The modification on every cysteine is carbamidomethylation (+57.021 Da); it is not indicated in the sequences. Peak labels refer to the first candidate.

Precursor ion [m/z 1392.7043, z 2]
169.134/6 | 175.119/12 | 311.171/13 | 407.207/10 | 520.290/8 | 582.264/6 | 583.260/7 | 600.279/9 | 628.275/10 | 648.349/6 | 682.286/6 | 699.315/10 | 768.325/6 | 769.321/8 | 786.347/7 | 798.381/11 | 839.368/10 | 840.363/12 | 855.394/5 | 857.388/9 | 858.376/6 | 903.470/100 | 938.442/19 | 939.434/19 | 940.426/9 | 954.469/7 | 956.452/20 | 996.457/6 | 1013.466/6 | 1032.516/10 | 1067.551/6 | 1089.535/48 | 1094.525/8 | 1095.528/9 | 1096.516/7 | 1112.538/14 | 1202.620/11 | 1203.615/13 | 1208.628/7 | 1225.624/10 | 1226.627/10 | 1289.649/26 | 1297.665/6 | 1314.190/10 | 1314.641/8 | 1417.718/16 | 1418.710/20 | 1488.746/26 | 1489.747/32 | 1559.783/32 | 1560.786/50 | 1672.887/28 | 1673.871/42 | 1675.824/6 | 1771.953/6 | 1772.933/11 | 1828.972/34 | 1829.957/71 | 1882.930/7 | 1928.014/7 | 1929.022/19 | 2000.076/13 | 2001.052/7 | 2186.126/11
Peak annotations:
- 903.470: y8
- 1560.786: y15 iso1
- 1089.535: y10
- 1828.972: y18
- 1559.783: y15
- 1489.747: y14 iso1
- 1672.887: y16
- 1488.746: y14
- 1289.649: y12
- 1418.710: y13 iso1
- 956.452: b10
- 939.434: b10-NH3
- 938.442: b10-H2O
- 1417.718: y13
- 1112.538: b12
- 311.171: int(PVN)
- 1203.615: y11 iso1
- 175.119: y1
- 840.363: b9-NH3
- 1202.620: y11
- 407.207: y3
- 1226.627: b13 iso1
- 839.368: b9-H2O
- 1225.624: b13
- 628.275: int(PVNMGE)
- 1032.516: y9
- 857.388: b9
- 1095.528: b12-NH3
- 600.279: b6
- 769.321: b8-NH3
- 1094.525: b12-H2O
- 520.290: y4
- 1928.014: y19
- 583.260: b6-NH3
- 786.347: b8
- 648.349: y5
- 996.457: b11-NH3
- 768.325: b8-H2O
- 582.264: b6-H2O
- 1771.953: y17
- 1013.466: b11
Shortlist:
  GTPVNMGEAVGVIAAQSIGEPGTQLTMR | 99%
Calculated mass: 2783.3946 Da
Precursor error: -0.2 ppm
Share of listed intensity explained: 71%
Bonds covered: 18 of 27

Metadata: A ground-truth metaproteomics dataset built to benchmark statistical methods for differential protein abundance. Six microbes were grown in biological quadruplicate under one or two conditions (temperature, light, medium, or closely related strains) and their peptides were mixed at defined ratios into three background matrices (mouse feces, sterile corn root, gnotobiotic mouse feces), giving 13 mixes of different complexity in quadruplicate; pure cultures were also measured. Protein digestion was performed with trypsin. Note that the data were acquired on Orbitrap Exploris 480 with HCD fragmentation.